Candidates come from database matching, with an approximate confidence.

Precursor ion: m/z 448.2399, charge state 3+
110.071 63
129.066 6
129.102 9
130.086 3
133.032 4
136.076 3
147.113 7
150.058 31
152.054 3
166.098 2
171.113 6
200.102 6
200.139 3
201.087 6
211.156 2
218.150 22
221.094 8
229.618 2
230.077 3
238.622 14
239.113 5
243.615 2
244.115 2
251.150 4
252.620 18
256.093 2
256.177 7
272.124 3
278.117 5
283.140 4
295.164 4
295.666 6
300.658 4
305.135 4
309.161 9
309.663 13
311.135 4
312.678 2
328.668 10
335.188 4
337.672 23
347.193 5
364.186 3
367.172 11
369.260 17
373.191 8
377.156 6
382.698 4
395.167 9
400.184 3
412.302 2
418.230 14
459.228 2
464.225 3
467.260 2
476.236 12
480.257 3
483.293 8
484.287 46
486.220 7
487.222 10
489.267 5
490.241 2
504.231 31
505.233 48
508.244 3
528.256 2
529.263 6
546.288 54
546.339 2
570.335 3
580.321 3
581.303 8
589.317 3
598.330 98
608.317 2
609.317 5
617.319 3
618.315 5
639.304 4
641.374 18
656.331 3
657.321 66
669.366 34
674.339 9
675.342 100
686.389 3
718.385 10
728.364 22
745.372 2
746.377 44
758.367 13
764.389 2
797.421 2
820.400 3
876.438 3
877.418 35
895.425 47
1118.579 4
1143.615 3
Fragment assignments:
ion	m/z
y1 +K	147.113
y2 +A	218.150
y3 +E	347.193
y4 +A	418.230
y5 +A	489.267
y6 +G	546.288
y7 +Q	674.339
y8(2+) +A	373.191
b2 +RV	256.177
b3 +I	369.260
b4 +D	484.287
b5 +N	598.330
b6 +A	669.366
b6(2+)	335.188
b7 +Q	797.421
y1-H2O	129.102
y1-NH3	130.086
y2-H2O	200.139
y6-NH3	529.263
y7-H2O	656.331
y7-NH3	657.321
y7-H2O(2+)	328.668
y8-H2O(2+)	364.186
b4-NH3	467.260
b5-H2O	580.321
b5-NH3	581.303
a5	570.335
a6	641.374
internal-GAA	200.102
internal-AAE	272.124
Candidate: RVIDNAQGAAEAK
Reliability: near certain
Modified residues: none
Chemical formula: C55H95N19O20
Theoretical neutral mass: 1341.7001 Da
Intensity explained: 39%
Bonds covered: 11 of 12
Observed mass: 1341.698 Da
Residues whose order the peaks leave open: R1-V2

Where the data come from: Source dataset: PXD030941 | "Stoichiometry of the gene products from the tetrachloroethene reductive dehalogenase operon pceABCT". The sample was digested using trypsin. Instrument of acquisition: Orbitrap Exploris 480.